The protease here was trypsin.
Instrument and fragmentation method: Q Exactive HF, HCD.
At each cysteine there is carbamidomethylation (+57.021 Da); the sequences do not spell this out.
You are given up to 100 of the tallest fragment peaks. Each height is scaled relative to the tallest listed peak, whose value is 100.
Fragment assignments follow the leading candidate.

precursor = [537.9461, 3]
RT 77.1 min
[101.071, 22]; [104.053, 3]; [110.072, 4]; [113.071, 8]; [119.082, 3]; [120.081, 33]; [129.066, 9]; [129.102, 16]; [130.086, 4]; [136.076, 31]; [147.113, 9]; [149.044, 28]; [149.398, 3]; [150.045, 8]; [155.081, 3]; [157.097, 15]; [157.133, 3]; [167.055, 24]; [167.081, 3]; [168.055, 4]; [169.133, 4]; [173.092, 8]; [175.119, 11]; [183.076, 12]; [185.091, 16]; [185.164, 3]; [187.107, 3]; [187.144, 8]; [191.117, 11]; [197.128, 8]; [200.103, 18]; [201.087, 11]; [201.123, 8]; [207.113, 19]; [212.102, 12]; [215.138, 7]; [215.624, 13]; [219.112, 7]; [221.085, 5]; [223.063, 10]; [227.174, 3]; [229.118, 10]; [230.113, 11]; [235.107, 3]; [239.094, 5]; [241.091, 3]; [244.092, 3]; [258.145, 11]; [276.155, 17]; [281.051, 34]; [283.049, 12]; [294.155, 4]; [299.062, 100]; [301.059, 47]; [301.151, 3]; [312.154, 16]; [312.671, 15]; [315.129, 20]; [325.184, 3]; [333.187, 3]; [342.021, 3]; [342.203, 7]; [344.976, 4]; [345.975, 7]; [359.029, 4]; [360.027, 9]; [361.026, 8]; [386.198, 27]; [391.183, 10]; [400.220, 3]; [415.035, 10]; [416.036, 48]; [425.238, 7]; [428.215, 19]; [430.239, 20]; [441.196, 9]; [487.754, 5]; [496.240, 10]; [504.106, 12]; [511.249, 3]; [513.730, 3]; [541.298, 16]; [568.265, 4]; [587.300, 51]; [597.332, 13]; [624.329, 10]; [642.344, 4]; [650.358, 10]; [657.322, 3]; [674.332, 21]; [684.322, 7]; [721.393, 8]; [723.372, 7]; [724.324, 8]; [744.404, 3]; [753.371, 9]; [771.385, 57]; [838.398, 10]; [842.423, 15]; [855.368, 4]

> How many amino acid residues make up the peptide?
15 residues.

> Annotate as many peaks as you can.
- 101.071: Imm-Q
- 129.102: y1-H2O
- 130.086: y1-NH3
- 147.113: y1
- 183.076: b2-NH3
- 200.103: b2
- 258.145: y2-H2O
- 276.155: y2
- 294.155: y5²⁺
- 301.151: internal TQA
- 312.154: internal PVD
- 315.129: b3
- 342.203: internal DLL
- 386.198: y7²⁺
- 391.183: y3
- 400.220: a4
- 428.215: b4
- 441.196: internal PVDE
- 496.240: internal PSPVD
- 541.298: b5
- 587.300: y5
- 624.329: b6-H2O
- 642.344: b6
- 674.332: y6
- 753.371: b7-NH3
- 771.385: y7
- 842.423: y8

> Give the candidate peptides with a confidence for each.
AQDLLTQAPSPVDEK - 0.99

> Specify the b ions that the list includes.
b2, b3, b4, b5 and b6.

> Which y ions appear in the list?
y1, y2, y3, y5, y6, y7 and y8.